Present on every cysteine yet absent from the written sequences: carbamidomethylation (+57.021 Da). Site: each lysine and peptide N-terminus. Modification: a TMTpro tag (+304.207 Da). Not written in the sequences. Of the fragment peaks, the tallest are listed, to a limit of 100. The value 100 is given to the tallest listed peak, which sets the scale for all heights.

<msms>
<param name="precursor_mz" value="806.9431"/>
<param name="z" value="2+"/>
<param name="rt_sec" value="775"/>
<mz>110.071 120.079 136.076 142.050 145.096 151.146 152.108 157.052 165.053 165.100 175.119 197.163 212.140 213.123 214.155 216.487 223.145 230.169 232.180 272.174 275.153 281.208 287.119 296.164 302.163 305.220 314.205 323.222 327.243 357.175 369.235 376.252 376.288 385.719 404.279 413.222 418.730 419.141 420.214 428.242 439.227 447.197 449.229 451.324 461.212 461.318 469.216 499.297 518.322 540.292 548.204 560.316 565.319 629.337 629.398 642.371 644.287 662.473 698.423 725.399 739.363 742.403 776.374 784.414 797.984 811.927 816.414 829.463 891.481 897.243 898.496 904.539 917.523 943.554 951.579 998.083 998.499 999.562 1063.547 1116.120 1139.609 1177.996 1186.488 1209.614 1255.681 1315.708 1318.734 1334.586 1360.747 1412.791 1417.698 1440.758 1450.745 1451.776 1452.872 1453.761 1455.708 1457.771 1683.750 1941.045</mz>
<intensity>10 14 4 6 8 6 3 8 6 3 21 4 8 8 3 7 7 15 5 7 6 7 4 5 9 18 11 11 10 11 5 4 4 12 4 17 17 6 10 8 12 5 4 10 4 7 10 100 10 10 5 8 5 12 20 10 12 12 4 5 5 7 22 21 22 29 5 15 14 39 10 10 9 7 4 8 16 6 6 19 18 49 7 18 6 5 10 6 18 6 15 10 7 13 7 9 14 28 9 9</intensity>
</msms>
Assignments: [(175.12, "y1 +R"), (272.17, "y2 +P"), (499.30, "y5 +GVA"), (1209.61, "y11"), (404.28, "b1 +V"), (698.42, "b3 +FF"), (829.46, "b4 +M"), (999.56, "b6 +AV"), (449.23, "y9-18^2"), (376.29, "a1"), (120.08, "immonium F")]
Proposed peptide: VFFMAVDGVAPR
Probability: 0.99
Lower-ranked matches: none
Monoisotopic mass: 1611.8768 Da
Precursor error: -3.2 ppm
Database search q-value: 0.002
From protein: 5'-3' exoribonuclease 1 (XRN1, Q8IZH2)
Protein's organism: Homo sapiens
Neutral mass: 1611.872 Da
Stretches of unproven order: A5-V6, G8-A10

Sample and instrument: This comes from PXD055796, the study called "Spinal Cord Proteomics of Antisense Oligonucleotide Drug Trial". The origin of the sample is Homo sapiens. Sample details: run type: fraction series; material: spinal cord tissue; extract: high-pH reversed-phase peptide fraction; fraction: 28. The digest was prepared with trypsin. The fragmentation method was HCD, and the measurements were made on Orbitrap Astral.